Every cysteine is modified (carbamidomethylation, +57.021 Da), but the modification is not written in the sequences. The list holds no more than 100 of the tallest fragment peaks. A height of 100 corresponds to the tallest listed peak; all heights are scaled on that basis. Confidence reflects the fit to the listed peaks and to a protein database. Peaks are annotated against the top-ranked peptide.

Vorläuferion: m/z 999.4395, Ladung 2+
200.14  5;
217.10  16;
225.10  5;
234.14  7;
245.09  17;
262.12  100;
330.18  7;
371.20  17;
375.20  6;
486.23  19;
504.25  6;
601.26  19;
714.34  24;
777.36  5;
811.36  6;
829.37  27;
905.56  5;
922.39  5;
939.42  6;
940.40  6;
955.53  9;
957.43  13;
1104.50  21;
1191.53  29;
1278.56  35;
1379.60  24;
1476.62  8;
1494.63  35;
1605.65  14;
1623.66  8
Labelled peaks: 234.14 = y2 +SK, 371.20 = y3 +H, 486.23 = y4 +D, 601.26 = y5 +D, 714.34 = y6 +L, 829.37 = y7 +D, 957.43 = y8 +Q, 1104.50 = y9 +F, 1191.53 = y10 +S, 1278.56 = y11 +S, 1379.60 = y12 +T, 1494.63 = y13 +D, 1623.66 = y14 +E, 262.12 = b2 +FN, 375.20 = b3 +L, 504.25 = b4 +E, 811.36 = y7-H2O, 939.42 = y8-H2O, 940.40 = y8-NH3, 1476.62 = y13-H2O, 245.09 = b2-NH3, 225.10 = int. HS
First choice: FNLEDTSSFQDLDDHSK, probability 99%
Mods: none
Elemental formula: C85H124N22O34
Calculated mass: 1996.8650 Da
Intensity explained: 87%
Protein match: 4-alpha-glucanotransferase (KK1_018699, A0A151TAL8)
Residues: 702-718
Protein's organism: Cajanus cajan
Residues the ladder does not order: F1-N2, S16-K17

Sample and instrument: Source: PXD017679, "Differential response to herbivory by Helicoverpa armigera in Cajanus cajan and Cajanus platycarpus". Taxonomy: Cajanus cajan. Experimental condition: material: leaf. Peptides were generated by digestion with trypsin. Data were collected on Q Exactive HF.